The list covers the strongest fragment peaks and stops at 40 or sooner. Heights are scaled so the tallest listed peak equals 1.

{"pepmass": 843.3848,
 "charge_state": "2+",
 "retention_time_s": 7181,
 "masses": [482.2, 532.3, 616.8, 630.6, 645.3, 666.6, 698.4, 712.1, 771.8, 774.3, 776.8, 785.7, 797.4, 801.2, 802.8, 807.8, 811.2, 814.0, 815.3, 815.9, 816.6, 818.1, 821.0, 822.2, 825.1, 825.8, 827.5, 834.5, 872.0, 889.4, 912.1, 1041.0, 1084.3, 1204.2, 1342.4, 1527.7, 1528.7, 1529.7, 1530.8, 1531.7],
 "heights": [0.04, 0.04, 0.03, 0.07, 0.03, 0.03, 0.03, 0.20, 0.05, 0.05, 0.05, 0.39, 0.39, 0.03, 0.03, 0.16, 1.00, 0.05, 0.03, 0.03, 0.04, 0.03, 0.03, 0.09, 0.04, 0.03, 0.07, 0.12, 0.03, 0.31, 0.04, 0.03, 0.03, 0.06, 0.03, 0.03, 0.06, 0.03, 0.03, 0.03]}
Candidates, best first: {"[TMT6plex]-NGMIEDWEC[Carbamidomethyl]FR": "firm"}
Formula: C70[13C]4H109N18[15N]O22S2 | Theoretical neutral mass: 1684.7541 Da | Mass error: +0.6 ppm | Share of listed intensity explained: 26% | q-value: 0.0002 | Source protein: Actin-like protein 6B (ACTL6B, O94805) | Order taken from the database: G2-M3, W7-E8, C9-R11
What each peak is: 797.4 [y5], 889.4 [b6], 834.5 [prec-H2O(2+)], 774.3 [b5], 482.2 [y3], 532.3 [b3], 1342.4 [y10], 645.3 [b4]

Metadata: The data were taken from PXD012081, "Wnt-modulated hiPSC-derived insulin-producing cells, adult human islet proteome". In terms of species, the sample is from Homo sapiens. Conditions of this sample: run type: fraction series; material: hiPSC-derived pancreatic endocrine cells and adult pancreatic islets (mixed in TMT pool); extract: basic pH reversed-phase peptide fraction. The proteins were cleaved with trypsin. How were the spectra acquired? On Orbitrap Fusion, using CID. Low-resolution MS/MS; allow 0.5 m/z on fragment masses.